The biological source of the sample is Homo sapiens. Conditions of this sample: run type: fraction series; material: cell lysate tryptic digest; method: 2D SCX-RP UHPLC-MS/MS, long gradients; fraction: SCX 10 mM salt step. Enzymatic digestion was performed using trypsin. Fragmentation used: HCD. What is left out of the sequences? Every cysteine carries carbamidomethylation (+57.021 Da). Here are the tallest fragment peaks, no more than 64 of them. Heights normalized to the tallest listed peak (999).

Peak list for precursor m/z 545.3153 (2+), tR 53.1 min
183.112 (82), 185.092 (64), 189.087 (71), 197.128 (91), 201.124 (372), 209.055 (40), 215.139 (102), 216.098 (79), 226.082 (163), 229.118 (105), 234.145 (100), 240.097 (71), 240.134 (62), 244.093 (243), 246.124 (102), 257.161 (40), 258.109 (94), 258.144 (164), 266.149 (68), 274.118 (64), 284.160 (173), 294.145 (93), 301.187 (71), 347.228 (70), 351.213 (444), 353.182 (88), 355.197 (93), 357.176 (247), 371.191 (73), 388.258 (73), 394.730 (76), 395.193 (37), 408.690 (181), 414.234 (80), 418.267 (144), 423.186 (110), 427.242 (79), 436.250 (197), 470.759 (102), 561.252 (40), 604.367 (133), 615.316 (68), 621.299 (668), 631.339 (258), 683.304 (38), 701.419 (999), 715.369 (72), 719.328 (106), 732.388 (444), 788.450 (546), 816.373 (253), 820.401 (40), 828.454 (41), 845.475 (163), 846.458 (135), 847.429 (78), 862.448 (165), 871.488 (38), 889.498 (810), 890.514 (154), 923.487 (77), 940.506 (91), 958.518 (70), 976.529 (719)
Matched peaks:
y2 +SK 234.15
y3 +L 347.23
y4 +A 418.27
y6 +SV 604.37
y7 +P 701.42
y7++ 351.21
y8 +S 788.45
y8++ 394.73
y9 +T 889.50
y10 +S 976.53
b2 +IS 201.12
y9-H2O 871.49
y9-H2O++ 436.25
y10-H2O 958.52
b2-H2O 183.11
b3-H2O 284.16
b4-H2O 371.19
int(SP) 185.09
int(ST) 189.09
int(SVA-H2O) 240.13
int(SVA) 258.14
int(PSVA) 355.20
Proposed sequence: ISTSPSVALSK
Assignment confidence: confident
Modified residues: none
Molecular formula: C47H84N12O17
Monoisotopic mass: 1088.6077 Da
Error: +7.6 ppm
Explained intensity: 51%
Backbone bonds with an ion: 8 of 10
Organism: Homo sapiens